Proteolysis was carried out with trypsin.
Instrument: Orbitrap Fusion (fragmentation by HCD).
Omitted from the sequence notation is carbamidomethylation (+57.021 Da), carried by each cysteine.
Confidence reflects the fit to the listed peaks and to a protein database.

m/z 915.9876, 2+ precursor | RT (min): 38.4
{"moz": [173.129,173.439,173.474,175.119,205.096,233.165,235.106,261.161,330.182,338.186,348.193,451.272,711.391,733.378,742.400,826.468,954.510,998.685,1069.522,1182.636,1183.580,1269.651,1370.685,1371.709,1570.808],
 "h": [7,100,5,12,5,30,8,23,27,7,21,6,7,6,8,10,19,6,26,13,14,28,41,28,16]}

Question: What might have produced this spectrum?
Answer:
#1 IFSITSIDENFLLYR: 0.99

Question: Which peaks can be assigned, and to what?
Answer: 175.12 = y1 | 233.17 = a2 | 235.11 = internal-FS | 261.16 = b2 | 330.18 = b3-H2O | 338.19 = y2 | 348.19 = b3 | 451.27 = y3 | 733.38 = y12-H2O^2+ | 742.40 = y12^2+ | 954.51 = y7 | 1069.52 = y8 | 1182.64 = y9 | 1269.65 = y10 | 1370.69 = y11 | 1570.81 = y13

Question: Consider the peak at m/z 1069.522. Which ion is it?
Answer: Peak m/z 1069.522 -> y8: the last 8 residues (DENFLLYR), charge 1+.